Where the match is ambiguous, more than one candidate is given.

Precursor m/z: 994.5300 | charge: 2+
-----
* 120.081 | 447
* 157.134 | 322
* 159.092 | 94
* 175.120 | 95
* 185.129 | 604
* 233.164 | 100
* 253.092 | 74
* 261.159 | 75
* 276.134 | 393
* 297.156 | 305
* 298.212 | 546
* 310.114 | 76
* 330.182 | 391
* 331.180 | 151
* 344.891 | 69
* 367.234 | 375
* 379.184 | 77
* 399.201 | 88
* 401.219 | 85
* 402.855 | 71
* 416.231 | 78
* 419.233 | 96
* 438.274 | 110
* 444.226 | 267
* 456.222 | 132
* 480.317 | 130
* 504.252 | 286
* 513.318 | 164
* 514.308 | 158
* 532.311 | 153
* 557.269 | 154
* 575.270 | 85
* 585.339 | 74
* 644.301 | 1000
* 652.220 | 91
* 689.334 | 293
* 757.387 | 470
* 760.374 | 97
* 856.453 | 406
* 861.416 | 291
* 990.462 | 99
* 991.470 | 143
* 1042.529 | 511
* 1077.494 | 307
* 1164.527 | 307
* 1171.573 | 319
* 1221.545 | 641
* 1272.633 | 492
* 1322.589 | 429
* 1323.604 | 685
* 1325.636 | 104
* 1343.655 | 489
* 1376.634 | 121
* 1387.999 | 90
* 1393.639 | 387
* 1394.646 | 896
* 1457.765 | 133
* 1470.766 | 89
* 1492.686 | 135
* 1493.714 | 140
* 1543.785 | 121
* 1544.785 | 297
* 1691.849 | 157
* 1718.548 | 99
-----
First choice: AIIFSLATEWVISTGHDK
Conf.: confident
PTMs: none
Formula: C92H142N22O27
Error: +2.0 ppm
Explained intensity: 43%
Bond coverage: 14 of 17
Source protein: WD repeat and FYVE domain-containing protein 1 (WDFY1, Q8IWB7)
Position in protein: 119-136
Taxon: Homo sapiens
Order not fixed by the main ion series: A1-I2, H16-K18
Ion assignments:
-----
* 120.081 | 447 = F immonium
* 157.134 | 322 = a2
* 159.092 | 94 = W immonium
* 175.120 | 95 = n/a
* 185.129 | 604 = b2
* 233.164 | 100 = int(IF-CO)
* 253.092 | 74 = int(HD)
* 261.159 | 75 = int(IF)
* 276.134 | 393 = n/a
* 297.156 | 305 = n/a
* 298.212 | 546 = b3
* 310.114 | 76 = int(GHD)
* 330.182 | 391 = n/a
* 331.180 | 151 = n/a
* 344.891 | 69 = n/a
* 367.234 | 375 = n/a
* 379.184 | 77 = n/a
* 399.201 | 88 = y3
* 401.219 | 85 = n/a
* 402.855 | 71 = n/a
* 416.231 | 78 = n/a
* 419.233 | 96 = n/a
* 438.274 | 110 = n/a
* 444.226 | 267 = n/a
* 456.222 | 132 = y4
* 480.317 | 130 = n/a
* 504.252 | 286 = n/a
* 513.318 | 164 = n/a
* 514.308 | 158 = b5-H2O
* 532.311 | 153 = b5
* 557.269 | 154 = y5
* 575.270 | 85 = n/a
* 585.339 | 74 = n/a
* 644.301 | 1000 = y6
* 652.220 | 91 = n/a
* 689.334 | 293 = n/a
* 757.387 | 470 = y7
* 760.374 | 97 = n/a
* 856.453 | 406 = y8
* 861.416 | 291 = n/a
* 990.462 | 99 = n/a
* 991.470 | 143 = n/a
* 1042.529 | 511 = y9
* 1077.494 | 307 = n/a
* 1164.527 | 307 = n/a
* 1171.573 | 319 = y10
* 1221.545 | 641 = n/a
* 1272.633 | 492 = y11
* 1322.589 | 429 = n/a
* 1323.604 | 685 = n/a
* 1325.636 | 104 = y12-H2O
* 1343.655 | 489 = y12
* 1376.634 | 121 = n/a
* 1387.999 | 90 = n/a
* 1393.639 | 387 = n/a
* 1394.646 | 896 = n/a
* 1457.765 | 133 = n/a
* 1470.766 | 89 = n/a
* 1492.686 | 135 = n/a
* 1493.714 | 140 = n/a
* 1543.785 | 121 = y14
* 1544.785 | 297 = n/a
* 1691.849 | 157 = n/a
* 1718.548 | 99 = n/a
-----

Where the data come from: Source species: Homo sapiens. Fragmented using HCD.